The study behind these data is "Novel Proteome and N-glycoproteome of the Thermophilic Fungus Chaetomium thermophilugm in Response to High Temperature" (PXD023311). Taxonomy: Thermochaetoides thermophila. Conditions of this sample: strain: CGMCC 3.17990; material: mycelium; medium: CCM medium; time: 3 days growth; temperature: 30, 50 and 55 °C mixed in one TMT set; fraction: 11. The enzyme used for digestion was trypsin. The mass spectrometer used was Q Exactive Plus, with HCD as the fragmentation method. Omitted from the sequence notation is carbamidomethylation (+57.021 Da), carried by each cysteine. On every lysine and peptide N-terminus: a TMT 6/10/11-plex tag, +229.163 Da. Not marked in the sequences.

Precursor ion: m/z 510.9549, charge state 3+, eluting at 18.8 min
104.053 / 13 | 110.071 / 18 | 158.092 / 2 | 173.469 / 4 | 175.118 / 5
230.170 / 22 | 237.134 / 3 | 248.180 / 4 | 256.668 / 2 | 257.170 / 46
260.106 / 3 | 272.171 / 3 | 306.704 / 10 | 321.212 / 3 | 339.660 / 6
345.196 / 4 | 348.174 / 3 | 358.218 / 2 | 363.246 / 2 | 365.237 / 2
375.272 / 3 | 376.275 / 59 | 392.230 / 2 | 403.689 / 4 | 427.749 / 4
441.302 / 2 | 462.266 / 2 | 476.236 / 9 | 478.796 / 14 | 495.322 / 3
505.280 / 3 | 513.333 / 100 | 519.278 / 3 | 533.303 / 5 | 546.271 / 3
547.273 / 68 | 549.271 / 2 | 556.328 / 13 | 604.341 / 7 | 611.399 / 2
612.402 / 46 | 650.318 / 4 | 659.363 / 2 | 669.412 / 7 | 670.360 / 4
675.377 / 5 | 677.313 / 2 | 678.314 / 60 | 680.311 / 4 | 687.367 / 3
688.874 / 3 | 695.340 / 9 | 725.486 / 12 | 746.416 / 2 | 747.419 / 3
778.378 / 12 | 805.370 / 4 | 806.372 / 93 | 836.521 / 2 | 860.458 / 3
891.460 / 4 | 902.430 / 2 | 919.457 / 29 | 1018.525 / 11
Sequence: DMAMQIVHK - near certain
Mods: only the fixed ones | Chemical formula: C61[13C]8H117N15[15N]2O17S2 | Theoretical neutral mass: 1529.8464 Da | Bond coverage: 8 of 8 | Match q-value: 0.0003 | Source protein: Amine oxidase domain-containing protein (CTHT_0057670, G0SCL6) | Position in protein: 608-616 | Protein's organism: Chaetomium thermophilum | Neutral mass: 1529.843 Da | Order not shown by the fragments: none
Marked peaks: 104.053 (Imm-M) | 110.071 (Imm-H) | 230.170 (intact tag) | 237.134 (VH internal) | 257.170 (y2(2+)) | 260.106 (MQ internal) | 306.704 (y3(2+)) | 345.196 (b1) | 363.246 (y4(2+)) | 376.275 (y1) | 476.236 (b2) | 495.322 (y2-H2O) | 505.280 (p-NH3(3+)) | 513.333 (y2) | 519.278 (a3) | 547.273 (b3) | 612.402 (y3) | 650.318 (a4) | 678.314 (b4) | 725.486 (y4) | 778.378 (a5) | 806.372 (b5) | 836.521 (y5-NH3) | 891.460 (a6) | 902.430 (b6-NH3) | 919.457 (b6) | 1018.525 (b7)